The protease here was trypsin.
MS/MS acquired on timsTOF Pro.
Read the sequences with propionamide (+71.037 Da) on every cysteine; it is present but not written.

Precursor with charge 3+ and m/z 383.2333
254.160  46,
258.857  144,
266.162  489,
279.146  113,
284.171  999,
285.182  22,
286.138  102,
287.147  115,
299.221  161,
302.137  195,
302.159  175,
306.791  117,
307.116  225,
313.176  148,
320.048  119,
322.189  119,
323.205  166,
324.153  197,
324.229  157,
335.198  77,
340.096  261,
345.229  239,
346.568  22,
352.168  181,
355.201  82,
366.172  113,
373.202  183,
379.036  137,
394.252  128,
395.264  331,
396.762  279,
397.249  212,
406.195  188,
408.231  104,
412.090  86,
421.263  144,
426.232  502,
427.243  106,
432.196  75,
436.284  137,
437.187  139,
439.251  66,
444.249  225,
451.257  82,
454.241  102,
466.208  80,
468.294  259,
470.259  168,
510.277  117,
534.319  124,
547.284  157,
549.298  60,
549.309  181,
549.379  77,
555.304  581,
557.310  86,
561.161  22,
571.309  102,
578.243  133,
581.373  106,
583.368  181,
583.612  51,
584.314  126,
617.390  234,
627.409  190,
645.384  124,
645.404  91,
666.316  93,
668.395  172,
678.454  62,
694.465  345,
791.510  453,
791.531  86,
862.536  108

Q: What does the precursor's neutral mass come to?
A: (m/z − 1.00728) × 3 = 1146.678 Da.

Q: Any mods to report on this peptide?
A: None.

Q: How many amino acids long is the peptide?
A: Length: 11 residues.

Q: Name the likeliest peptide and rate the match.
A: LDGAPLIAIHK (confidence 0.99)

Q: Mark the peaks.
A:
y2: 284.171
y3: 397.249
y4: 468.294
y5: 581.373
y6: 694.465
y7: 791.510
y8: 862.536
b3: 286.138
y2-H2O: 266.162
b6-H2O: 549.298
internal PLI: 324.229
internal APLI: 395.264
internal PLIAIH: 645.404

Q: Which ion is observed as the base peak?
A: Ion: y2. m/z: 284.171. Corresponds to the last 2 residues (HK), charge 1+.

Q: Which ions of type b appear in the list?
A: b3.

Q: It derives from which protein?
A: Haloacid dehalogenase-like hydrolase domain-containing protein 2 (HDHD2, Q9H0R4), residues 135 to 145.